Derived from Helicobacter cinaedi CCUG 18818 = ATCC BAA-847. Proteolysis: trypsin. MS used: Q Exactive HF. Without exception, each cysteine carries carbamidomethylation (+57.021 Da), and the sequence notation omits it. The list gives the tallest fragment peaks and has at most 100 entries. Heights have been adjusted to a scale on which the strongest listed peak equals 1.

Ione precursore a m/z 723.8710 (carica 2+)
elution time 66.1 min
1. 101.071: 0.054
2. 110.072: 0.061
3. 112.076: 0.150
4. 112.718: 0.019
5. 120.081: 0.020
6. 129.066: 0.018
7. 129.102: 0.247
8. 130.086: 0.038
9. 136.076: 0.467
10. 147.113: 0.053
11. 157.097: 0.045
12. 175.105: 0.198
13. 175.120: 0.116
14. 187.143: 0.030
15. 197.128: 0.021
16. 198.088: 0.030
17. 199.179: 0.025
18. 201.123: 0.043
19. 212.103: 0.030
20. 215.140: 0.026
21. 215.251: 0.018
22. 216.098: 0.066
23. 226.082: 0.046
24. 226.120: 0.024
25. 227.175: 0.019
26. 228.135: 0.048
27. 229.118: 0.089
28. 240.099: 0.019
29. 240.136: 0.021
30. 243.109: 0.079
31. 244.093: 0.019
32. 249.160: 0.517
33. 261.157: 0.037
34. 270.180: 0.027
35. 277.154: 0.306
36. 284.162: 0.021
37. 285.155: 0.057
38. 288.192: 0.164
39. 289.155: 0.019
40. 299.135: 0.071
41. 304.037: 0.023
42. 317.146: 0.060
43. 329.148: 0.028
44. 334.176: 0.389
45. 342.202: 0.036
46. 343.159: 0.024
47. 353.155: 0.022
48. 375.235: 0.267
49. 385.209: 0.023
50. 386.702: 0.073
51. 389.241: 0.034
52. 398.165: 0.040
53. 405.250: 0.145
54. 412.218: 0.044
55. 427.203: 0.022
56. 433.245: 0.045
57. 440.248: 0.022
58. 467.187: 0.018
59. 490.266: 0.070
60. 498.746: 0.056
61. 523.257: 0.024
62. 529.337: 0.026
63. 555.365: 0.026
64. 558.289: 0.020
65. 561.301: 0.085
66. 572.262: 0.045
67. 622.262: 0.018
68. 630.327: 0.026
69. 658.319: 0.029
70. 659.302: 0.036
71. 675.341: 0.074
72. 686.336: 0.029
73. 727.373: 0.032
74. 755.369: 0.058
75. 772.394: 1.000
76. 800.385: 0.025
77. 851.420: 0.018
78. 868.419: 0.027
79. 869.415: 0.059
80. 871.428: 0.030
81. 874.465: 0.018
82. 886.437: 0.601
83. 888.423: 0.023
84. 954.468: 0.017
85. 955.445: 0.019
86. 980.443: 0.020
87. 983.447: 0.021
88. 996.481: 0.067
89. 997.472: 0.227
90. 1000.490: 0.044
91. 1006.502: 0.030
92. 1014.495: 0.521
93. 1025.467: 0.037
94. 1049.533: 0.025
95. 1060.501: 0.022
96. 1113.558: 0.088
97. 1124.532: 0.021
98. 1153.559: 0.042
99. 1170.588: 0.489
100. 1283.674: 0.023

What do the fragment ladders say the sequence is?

The precursor has m/z 723.8710 and charge 2+, which gives a neutral mass of 1445.727 Da.

Here is the y series, read from the C-terminus and starting from water plus a proton (19.018):
y1 175.120: +156.102 = R
y3 375.235: +200.115 = a gap that fits L/I + S, or T + V (order open)
y4 490.266: +115.031 = D
y? 1014.495: +524.229 = an unresolved gap
y? 1113.558: +99.063 = V
y? 1170.588: +57.030 = G
y? 1283.674: +113.086 = L/I
What remains between the final y ion and the whole peptide (MH+)? 163.06 = Y

The b series is read from the N-terminus and starts from a proton (1.007):
b2 277.154: +276.147 = a gap that fits L/I + Y (order open)
b3 334.176: +57.022 = G
b4 433.245: +99.069 = V
b5 561.301: +128.056 = Q
b6 675.341: +114.040 = N
b7 772.394: +97.053 = P
b8 886.437: +114.043 = N

Across the two ladders, b 886.437 to the complement of y 490.266: 71.04 = A

So far the sequence reads YLGVQNPNAD[gap 200.115]R, with masses in place of the unread parts. Any L could be I.

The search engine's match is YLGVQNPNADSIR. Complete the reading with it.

Gap 200.115 -> SI (200.116)
Total: 1445.726 Da calculated, 1445.727 Da from the precursor.

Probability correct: 0.99
Interpreted peaks: 101.071 -> imm. Q | 129.102 -> internal-GV-CO | 136.076 -> imm. Y | 157.097 -> internal-GV | 175.120 -> y1 | 201.123 -> internal-SI | 212.103 -> internal-NP | 228.135 -> internal-VQ | 243.109 -> internal-QN | 249.160 -> a2 | 270.180 -> internal-LGV | 277.154 -> b2 | 285.155 -> internal-GVQ | 334.176 -> b3 | 375.235 -> y3 | 386.702 -> y7 2+ | 398.165 -> internal-PNAD | 405.250 -> a4 | 433.245 -> b4 | 490.266 -> y4 | 498.746 -> y9-H2O 2+ | 561.301 -> b5 | 658.319 -> b6-NH3 | 675.341 -> b6 | 755.369 -> b7-NH3 | 772.394 -> b7 | 868.419 -> b8-H2O | 869.415 -> b8-NH3 | 886.437 -> b8 | 996.481 -> y9-H2O | 997.472 -> y9-NH3 | 1014.495 -> y9 | 1113.558 -> y10 | 1153.559 -> y11-NH3 | 1170.588 -> y11 | 1283.674 -> y12